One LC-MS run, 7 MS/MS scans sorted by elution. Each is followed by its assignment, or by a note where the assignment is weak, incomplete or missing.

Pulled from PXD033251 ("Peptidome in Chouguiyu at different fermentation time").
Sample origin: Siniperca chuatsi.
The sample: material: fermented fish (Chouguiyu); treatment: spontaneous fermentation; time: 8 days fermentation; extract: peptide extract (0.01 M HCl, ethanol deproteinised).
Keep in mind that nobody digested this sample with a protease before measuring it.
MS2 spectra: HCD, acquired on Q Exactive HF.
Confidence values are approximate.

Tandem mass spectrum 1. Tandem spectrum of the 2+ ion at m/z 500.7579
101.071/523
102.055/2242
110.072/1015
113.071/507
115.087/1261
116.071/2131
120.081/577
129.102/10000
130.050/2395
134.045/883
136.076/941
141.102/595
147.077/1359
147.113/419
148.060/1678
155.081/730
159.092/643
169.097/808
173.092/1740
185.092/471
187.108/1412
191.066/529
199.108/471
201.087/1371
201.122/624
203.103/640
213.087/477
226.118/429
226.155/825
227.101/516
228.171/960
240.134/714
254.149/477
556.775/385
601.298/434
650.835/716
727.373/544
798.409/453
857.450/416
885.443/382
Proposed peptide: ERIEAQASP (toss-up, 55%)
Neutral mass: 999.501 Da
Interpreted peaks:
mz,ion
101.071,imm. Q
102.055,a1
116.071,y1
185.092,y2-H2O
203.103,y2
727.373,b6
798.409,b7
857.450,a8
885.443,b8

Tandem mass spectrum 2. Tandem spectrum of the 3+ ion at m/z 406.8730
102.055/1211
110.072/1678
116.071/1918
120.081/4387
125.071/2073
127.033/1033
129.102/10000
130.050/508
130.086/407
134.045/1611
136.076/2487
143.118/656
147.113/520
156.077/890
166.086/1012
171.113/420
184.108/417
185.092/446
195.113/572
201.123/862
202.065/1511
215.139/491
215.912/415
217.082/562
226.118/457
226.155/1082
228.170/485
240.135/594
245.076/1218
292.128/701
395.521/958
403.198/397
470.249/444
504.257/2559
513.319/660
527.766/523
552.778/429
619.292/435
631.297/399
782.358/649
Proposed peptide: NPPKYDKIED (near certain, 98%)
Mods: none; Chemical formula: C54H83N13O19; Monoisotopic mass: 1217.5928 Da; Explained intensity: 25%; Neutral mass: 1217.597 Da
Interpreted peaks:
mz,ion
102.055,imm. E
134.045,y1
136.076,imm. Y
184.108,a2
245.076,y2-H2O
292.128,b3-NH3
470.249,b8-NH3(2+)
504.257,y4
552.778,y9(2+)
619.292,y5
782.358,y6

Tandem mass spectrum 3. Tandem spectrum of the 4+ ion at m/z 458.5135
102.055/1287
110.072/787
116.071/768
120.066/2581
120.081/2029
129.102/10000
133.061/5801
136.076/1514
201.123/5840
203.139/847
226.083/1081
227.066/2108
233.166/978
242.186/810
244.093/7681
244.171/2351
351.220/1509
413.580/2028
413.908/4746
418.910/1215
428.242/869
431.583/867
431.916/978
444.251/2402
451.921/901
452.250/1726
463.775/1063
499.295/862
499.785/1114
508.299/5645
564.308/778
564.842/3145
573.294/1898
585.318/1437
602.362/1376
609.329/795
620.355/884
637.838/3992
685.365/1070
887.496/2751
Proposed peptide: none found
Neutral mass: 1830.025 Da

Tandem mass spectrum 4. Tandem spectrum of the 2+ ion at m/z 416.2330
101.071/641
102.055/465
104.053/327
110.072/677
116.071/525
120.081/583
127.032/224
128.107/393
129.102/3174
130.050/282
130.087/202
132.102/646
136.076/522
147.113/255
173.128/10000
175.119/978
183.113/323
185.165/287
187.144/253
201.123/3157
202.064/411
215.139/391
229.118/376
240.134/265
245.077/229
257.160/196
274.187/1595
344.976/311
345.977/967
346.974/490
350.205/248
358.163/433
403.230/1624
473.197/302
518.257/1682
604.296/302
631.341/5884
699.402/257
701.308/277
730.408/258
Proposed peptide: unknown
Neutral mass: 830.451 Da

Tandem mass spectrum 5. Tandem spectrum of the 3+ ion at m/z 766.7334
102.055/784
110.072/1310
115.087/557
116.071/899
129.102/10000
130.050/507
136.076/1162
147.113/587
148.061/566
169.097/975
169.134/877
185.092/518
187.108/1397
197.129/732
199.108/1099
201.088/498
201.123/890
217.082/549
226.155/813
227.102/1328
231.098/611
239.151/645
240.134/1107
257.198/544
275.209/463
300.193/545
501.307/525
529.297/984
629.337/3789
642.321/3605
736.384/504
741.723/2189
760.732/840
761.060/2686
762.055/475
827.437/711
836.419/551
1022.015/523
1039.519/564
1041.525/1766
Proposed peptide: VRELEAEVDAEQRRGADAVKG (very likely, 90%)
Mods: none; Chemical formula: C94H160N32O35; Monoisotopic mass: 2297.1724 Da; Explained intensity: 32%; Neutral mass: 2297.178 Da
Interpreted peaks:
mz,ion
102.055,imm. E
187.108,y2-NH3
239.151,b2-NH3
529.297,y10(2+)
629.337,y12(2+)
736.384,y14(2+)
760.732,parent-H2O(3+)
761.060,parent-NH3(3+)
827.437,b7
836.419,y16(2+)
1022.015,y19(2+)
1039.519,b19-NH3(2+)
1041.525,b9

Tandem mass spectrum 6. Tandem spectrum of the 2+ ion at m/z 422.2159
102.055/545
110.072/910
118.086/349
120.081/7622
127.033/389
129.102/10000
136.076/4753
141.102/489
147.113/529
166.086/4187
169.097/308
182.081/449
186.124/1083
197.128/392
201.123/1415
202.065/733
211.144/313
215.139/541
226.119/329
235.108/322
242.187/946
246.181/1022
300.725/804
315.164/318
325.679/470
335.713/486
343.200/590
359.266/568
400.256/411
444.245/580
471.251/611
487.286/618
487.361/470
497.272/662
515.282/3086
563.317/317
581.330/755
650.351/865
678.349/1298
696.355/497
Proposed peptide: VGIGSTYF (long shot, 35%)
Neutral mass: 842.417 Da
Interpreted peaks:
mz,ion
120.081,imm. F
129.102,a2
136.076,imm. Y
166.086,y1
242.187,a3
315.164,GIGS internal
487.286,a6
497.272,b6-H2O
515.282,b6
650.351,a7
678.349,b7

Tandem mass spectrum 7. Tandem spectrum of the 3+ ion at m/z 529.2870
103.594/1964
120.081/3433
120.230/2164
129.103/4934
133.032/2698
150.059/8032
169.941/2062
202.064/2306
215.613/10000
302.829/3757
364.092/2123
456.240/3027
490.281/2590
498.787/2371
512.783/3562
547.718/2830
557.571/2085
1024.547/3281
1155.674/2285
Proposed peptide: KVIHDNFGIIEGLM (toss-up, 60%)
Neutral mass: 1584.839 Da
Interpreted peaks:
mz,ion
120.081,imm. F
150.059,y1
456.240,b8(2+)
512.783,b9(2+)
1024.547,b9